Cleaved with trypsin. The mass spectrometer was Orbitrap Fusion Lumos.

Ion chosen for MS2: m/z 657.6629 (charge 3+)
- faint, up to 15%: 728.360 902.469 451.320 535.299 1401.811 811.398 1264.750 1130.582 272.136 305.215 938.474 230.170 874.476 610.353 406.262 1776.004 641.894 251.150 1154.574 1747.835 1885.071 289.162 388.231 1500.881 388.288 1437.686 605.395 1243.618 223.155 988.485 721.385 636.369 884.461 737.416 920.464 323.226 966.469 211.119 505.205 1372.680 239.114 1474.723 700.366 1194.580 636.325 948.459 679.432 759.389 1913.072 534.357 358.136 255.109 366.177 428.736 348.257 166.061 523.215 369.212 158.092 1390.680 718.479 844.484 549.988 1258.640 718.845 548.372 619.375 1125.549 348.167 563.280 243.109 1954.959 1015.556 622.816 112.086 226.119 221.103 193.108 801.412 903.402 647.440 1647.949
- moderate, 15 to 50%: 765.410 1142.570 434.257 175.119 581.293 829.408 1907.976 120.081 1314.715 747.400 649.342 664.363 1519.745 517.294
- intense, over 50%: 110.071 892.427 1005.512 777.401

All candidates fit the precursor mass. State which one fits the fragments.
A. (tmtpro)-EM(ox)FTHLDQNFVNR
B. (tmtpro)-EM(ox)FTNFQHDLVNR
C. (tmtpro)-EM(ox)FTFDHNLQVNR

A ((tmtpro)-EM(ox)FTHLDQNFVNR). Compare the matched b and y ions: 18 for A, 10 for B and 10 for C.

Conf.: 99%
Fragment annotation:
  175.119 y1
  289.162 y2
  388.231 y3
  535.299 y4
  649.342 y5
  777.401 y6
  892.427 y7
  1005.512 y8
  1142.570 y9
  1243.618 y10
  1390.680 y11
  434.257 b1
  581.293 b2
  728.360 b3
  829.408 b4
  966.469 b5
  1194.580 b7
  718.845 b9^2
  158.092 y1-NH3
  272.136 y2-NH3
  988.485 y8-NH3
  1125.549 y9-NH3
  1372.680 y11-H2O
  517.294 b2-CH4SO
  563.280 b2-H2O
  664.363 b3-CH4SO
  765.410 b4-CH4SO
  811.398 b4-H2O
  902.469 b5-CH4SO
  948.459 b5-H2O
  1015.556 b6-CH4SO
  1130.582 b7-CH4SO
  1258.640 b8-CH4SO
  1519.745 b10-CH4SO
  406.262 a1
  700.366 a3
  801.412 a4
  938.474 a5
  636.325 parent-CH4SO^3
  211.119 int. TH-CO
  221.103 int. TH-H2O
  223.155 int. HL-CO
  239.114 int. TH
  243.109 int. QN
  251.150 int. HL
  358.136 int. DQN
  366.177 int. HLD
  505.205 int. DQNF
  110.071 immonium H
  112.086 immonium R-NH3
  120.081 immonium F
  305.215 whole tag